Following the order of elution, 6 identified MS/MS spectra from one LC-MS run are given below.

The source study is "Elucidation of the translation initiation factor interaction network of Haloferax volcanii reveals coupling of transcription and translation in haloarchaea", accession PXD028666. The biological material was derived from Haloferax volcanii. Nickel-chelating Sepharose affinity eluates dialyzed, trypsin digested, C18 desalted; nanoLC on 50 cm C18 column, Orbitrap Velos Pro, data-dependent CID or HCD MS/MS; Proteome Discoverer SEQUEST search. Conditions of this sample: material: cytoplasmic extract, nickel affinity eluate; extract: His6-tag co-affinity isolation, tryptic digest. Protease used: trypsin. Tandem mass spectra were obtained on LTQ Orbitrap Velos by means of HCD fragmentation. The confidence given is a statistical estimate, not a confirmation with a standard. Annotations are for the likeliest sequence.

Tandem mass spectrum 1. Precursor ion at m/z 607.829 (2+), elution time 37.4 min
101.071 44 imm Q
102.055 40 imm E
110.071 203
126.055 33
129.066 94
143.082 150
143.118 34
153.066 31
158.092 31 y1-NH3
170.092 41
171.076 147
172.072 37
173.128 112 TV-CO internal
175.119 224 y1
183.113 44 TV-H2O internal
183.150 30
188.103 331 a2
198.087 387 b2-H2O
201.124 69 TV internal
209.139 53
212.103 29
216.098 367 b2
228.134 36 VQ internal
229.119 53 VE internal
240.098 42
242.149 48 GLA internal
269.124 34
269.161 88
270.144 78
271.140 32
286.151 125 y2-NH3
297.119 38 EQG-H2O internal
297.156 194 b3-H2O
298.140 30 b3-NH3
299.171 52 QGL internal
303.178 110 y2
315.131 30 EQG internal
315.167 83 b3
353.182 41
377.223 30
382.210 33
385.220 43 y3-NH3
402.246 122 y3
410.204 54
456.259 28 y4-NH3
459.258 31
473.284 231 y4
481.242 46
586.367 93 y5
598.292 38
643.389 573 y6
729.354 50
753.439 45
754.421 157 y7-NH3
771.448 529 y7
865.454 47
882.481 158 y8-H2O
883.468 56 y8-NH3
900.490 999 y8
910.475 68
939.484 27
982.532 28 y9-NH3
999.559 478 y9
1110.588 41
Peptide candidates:
- NTVEQGLAVQR 0.99
Elemental formula: C50H87N17O18; Explained intensity: 78%; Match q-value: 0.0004; Neutral mass: 1213.643 Da

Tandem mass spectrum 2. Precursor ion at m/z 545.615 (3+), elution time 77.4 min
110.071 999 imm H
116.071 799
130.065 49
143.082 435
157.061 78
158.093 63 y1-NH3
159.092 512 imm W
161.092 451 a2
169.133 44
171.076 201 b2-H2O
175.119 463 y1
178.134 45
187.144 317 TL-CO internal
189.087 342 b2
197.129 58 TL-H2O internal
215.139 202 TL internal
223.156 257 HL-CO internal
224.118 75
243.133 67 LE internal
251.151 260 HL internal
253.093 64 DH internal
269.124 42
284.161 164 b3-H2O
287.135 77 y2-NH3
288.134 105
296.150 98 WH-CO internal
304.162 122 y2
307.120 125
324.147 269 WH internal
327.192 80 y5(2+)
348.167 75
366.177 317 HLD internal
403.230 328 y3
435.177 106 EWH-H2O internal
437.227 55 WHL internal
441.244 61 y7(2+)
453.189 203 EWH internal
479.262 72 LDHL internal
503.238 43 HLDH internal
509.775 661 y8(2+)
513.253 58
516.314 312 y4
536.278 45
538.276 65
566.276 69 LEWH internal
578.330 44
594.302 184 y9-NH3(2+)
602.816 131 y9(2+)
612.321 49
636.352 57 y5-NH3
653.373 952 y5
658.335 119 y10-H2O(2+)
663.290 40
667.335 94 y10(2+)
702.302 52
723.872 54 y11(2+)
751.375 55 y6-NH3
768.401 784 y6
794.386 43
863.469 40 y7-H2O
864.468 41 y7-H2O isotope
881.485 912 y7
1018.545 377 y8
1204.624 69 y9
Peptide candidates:
- STLEWHLDHLVER 0.99
Elemental formula: C73H111N21O22; Explained intensity: 83%; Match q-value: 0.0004; Neutral mass: 1633.823 Da

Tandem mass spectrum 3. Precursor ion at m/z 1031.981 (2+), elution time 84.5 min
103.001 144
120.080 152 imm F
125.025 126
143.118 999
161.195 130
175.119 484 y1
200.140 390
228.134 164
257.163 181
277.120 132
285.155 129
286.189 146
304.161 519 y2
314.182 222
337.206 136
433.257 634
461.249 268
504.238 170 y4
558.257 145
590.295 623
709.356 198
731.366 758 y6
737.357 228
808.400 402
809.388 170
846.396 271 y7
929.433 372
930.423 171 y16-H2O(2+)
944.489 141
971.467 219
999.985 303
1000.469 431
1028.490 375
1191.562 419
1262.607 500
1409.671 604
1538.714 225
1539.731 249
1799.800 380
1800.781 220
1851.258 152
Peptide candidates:
- GKSGFEFAYVMDNLAEER 0.90
Elemental formula: C91H135N23O30S; Explained intensity: 20%; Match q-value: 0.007; Neutral mass: 2061.947 Da

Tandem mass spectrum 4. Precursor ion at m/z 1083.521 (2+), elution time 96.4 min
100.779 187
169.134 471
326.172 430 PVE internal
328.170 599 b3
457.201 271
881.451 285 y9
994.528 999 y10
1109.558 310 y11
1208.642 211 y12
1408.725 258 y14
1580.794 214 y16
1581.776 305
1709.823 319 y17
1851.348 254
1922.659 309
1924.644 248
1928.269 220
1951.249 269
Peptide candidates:
- MPVEEGDTVVDLGTGSGYALR 0.90
Elemental formula: C92H148N24O34S; Explained intensity: 59%; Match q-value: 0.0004; Neutral mass: 2165.027 Da

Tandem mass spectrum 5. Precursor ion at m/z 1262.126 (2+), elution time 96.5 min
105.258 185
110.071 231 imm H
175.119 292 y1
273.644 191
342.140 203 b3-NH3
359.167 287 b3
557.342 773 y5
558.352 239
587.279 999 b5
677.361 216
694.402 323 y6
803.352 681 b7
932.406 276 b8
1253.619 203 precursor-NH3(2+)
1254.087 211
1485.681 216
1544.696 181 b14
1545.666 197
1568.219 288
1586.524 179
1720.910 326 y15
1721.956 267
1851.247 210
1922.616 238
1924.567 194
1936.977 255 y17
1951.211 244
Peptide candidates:
- SRDIDTDEELAAVEWVHPTAIR 0.90
Elemental formula: C109H171N31O38; Explained intensity: 62%; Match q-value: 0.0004; Neutral mass: 2522.237 Da

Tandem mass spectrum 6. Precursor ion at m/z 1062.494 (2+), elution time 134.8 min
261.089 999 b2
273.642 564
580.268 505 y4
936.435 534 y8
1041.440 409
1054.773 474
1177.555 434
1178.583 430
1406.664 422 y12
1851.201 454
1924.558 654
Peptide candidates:
- MELTQDDLLEAVADFEER 0.90
Elemental formula: C90H142N22O35S; Explained intensity: 42%; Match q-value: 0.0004; Neutral mass: 2122.973 Da